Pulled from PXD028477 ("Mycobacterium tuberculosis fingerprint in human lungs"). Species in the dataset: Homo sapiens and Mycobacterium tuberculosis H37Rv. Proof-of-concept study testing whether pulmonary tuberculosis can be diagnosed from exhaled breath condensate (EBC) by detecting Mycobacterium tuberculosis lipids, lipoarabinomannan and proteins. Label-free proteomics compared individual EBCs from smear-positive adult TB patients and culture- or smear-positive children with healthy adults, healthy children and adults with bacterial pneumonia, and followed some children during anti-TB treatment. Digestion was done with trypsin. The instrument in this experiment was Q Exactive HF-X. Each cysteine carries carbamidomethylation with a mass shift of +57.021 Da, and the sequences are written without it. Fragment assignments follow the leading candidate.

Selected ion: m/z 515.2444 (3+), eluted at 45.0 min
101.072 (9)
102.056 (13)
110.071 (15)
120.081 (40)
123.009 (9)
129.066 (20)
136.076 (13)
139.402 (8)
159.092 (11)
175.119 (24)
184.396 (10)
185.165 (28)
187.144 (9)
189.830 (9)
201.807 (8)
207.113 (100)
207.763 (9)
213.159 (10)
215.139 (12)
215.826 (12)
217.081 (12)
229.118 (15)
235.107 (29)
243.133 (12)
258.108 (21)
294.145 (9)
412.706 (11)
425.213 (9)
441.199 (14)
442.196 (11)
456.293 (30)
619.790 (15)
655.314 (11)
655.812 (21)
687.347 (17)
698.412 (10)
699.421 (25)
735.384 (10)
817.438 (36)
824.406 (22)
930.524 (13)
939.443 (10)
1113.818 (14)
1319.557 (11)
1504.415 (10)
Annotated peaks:
207.113,a2
120.081,immonium F
235.107,b2
175.119,y1
824.406,y6
258.108,AGE internal
129.066,AG internal
687.347,y5
619.790,y10^2+
110.071,immonium H
229.118,LD internal
136.076,immonium Y
102.056,immonium E
243.133,EL internal
215.139,EL-CO internal
655.314,y11^2+
412.706,y6^2+
939.443,y7
101.072,AG-CO internal
425.213,y3
Suggested sequence: SFAGELDHYVYSR
Confidence: confident
Modified residues: none
Elemental formula: C70H98N18O22
Share of listed intensity explained: 54%
Backbone bonds with an ion: 7 of 12
Protein: O-succinylhomoserine sulfhydrylase (metZ, P9WGB5)
Observed mass: 1542.711 Da
Stretches of unproven order: S1-F2, G4-L6, Y9-V10, Y11-S12